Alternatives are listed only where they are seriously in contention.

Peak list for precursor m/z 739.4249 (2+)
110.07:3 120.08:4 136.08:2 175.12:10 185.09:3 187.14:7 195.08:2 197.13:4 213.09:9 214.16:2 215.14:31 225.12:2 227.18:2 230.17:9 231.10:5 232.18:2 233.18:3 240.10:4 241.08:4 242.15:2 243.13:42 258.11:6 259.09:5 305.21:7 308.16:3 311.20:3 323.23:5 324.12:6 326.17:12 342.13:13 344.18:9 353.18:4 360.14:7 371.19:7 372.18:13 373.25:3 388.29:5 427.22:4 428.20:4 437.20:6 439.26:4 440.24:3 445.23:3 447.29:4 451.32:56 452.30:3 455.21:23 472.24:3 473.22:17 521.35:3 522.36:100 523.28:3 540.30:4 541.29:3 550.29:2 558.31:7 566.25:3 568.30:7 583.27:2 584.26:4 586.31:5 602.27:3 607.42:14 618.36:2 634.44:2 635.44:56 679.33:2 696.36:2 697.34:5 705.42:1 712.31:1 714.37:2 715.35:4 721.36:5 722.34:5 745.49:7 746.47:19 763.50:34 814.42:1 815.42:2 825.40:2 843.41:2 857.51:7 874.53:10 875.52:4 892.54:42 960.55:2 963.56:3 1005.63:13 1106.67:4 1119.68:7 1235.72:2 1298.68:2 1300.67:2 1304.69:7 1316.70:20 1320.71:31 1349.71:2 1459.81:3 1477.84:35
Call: LEETIEQLAK(tmtpro) (prob. 0.90) or LEETLEQLAK(tmtpro) (prob. 0.10)
Leucine and isoleucine cannot be told apart here.
PTMs: a TMTpro tag on K10
Monoisotopic mass: 1476.8360 Da
Precursor error: -0.5 ppm
Share of listed intensity explained: 70%
Stretches of unproven order: L1-E2
Assignments (top candidate):
451.32 y1
522.36 y2
635.44 y3
763.50 y4
892.54 y5
1005.63 y6
1106.67 y7
1235.72 y8
618.36 y8++
243.13 b2
372.18 b3
473.22 b4
586.31 b5
715.35 b6
843.41 b7
745.49 y4-H2O
746.47 y4-NH3
874.53 y5-H2O
875.52 y5-NH3
225.12 b2-H2O
455.21 b4-H2O
568.30 b5-H2O
697.34 b6-H2O
825.40 b7-H2O
215.14 a2
344.18 a3
445.23 a4
558.31 a5
1477.84 precursor
213.09 int(ET-H2O)
214.16 int(QL-CO)
231.10 int(ET)
240.10 int(EQ-H2O)
241.08 int(EE-H2O)
242.15 int(QL)
258.11 int(EQ)
259.09 int(EE)
342.13 int(EET-H2O)
353.18 int(IEQ-H2O)
360.14 int(EET)
371.19 int(IEQ)
472.24 int(TIEQ)
305.21 whole tag

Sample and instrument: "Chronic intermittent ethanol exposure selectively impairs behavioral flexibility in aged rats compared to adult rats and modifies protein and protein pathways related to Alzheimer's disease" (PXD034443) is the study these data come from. Species of origin: Rattus norvegicus. Conditions of this sample: material: hippocampus; time: young adult (8 weeks old at start); tmt mix: ethanol gavage and water gavage rats; fraction: 13. Peptides were produced with trypsin as the protease. What were the spectra measured on? Q Exactive HF.